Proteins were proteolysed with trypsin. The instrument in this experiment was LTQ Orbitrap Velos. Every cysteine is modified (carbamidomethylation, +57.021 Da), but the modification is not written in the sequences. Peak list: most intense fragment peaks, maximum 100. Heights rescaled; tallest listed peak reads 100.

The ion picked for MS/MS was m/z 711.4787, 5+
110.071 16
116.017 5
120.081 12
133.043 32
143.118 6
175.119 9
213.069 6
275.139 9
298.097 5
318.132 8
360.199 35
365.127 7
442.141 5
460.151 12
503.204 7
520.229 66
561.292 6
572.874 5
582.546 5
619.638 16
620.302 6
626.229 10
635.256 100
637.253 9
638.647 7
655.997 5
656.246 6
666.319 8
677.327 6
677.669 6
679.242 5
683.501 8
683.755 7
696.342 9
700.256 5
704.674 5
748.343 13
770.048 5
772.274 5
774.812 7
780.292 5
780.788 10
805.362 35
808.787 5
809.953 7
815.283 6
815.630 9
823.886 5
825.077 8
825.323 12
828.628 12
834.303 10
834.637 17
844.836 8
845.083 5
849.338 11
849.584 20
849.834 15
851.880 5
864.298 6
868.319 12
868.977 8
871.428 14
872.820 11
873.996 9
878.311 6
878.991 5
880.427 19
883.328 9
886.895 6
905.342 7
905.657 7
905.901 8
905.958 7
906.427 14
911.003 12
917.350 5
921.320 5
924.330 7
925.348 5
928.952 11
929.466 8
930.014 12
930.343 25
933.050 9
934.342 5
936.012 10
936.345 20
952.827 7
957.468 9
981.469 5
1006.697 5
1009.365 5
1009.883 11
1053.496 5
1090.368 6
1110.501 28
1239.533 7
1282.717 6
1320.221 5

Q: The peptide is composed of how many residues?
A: Length: 30 residues.

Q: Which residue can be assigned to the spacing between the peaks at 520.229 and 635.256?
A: The two peaks differ by 115.027; this matches aspartate (D), residue mass 115.027.

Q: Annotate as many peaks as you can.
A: 175.119 y1; 360.199 y3; 520.229 y4; 635.256 y5; 318.132 y5++; 748.343 y6; 805.362 y7; 1110.501 y10; 1239.533 y11; 933.050 y24+++; 460.151 b4; 808.787 b14++; 872.820 b15++; 952.827 b16++; 1009.365 b17++; 772.274 b19+++; 834.303 b21+++; 883.328 b22+++; 936.012 b24+++; 503.204 y4-NH3; 442.141 b4-H2O; 864.298 b15-NH3++; 133.043 a1; 298.097 int CH; 110.071 imm H; 120.081 imm F; 834.637 b21+++ isotope; 936.345 b24+++ isotope

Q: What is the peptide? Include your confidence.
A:
1) CPSDCHGQGRCEDGQCICHEGFTGLDCGQR (near certain)

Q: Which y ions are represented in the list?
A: y1, y3, y4, y5, y6, y7, y10, y11 and y24.